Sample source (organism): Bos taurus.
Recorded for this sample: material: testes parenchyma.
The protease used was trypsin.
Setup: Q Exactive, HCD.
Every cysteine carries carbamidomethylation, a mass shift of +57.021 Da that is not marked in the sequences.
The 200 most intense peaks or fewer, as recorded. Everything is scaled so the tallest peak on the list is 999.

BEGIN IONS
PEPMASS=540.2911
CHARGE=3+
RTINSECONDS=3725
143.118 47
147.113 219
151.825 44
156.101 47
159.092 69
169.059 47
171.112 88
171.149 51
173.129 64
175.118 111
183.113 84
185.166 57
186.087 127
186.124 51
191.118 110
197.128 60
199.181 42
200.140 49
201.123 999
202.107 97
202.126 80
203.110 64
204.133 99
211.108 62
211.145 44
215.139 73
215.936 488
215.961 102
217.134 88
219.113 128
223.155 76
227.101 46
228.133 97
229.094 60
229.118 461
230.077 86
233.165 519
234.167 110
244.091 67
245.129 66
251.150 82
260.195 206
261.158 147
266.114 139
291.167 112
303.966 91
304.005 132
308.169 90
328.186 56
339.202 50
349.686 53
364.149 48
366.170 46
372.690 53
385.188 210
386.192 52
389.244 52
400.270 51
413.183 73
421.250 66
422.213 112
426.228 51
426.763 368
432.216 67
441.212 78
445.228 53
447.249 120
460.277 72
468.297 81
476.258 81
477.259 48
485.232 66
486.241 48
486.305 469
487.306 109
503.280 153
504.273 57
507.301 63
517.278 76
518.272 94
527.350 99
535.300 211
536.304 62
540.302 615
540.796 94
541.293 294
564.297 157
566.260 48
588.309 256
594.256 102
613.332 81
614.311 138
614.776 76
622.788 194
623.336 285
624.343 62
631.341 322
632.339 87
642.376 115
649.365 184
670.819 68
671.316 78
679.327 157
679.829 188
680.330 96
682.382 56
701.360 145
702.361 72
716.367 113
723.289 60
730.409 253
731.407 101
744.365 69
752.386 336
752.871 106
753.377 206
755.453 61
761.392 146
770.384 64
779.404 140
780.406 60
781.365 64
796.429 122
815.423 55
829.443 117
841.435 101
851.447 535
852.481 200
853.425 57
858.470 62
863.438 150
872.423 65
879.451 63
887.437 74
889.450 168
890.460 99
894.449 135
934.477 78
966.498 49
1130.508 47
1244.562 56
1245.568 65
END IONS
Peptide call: NGLHLPEQVQNEIK
How sure: 99%
Precursor mass error: +2.5 ppm | Share of listed intensity explained: 17% | Protein: Neurolysin, mitochondrial (NLN, A2VDQ5) | Neutral mass: 1617.851 Da | Order taken from the database: N1-H4, P6-E7
Ion assignments: y1 = 147.113, y2 = 260.195, b6-NH3^2 = 308.169, b7-NH3^2 = 372.690, y3 = 389.244, b4 = 422.213, b8^2 = 445.228, y4 = 503.280, a5 = 507.301, b5-NH3 = 518.272, b5 = 535.300, b5 M+1 = 536.304, y5-H2O = 613.332, y5-NH3 = 614.311, y5 = 631.341, y5 M+1 = 632.339, y6 = 730.409, y6 M+1 = 731.407, b7-NH3 = 744.365, b7 = 761.392, y7-NH3 = 841.435, y7 = 858.470, b8-NH3 = 872.423, b8 = 889.450, b8 M+1 = 890.460
Likely also present: FAFQAEVNR, charge 2, m/z 541.27; its peaks: y1 = 175.118, b2 = 219.113, y5 = 588.309, y6 = 716.367, y7 = 863.438, y8 = 934.477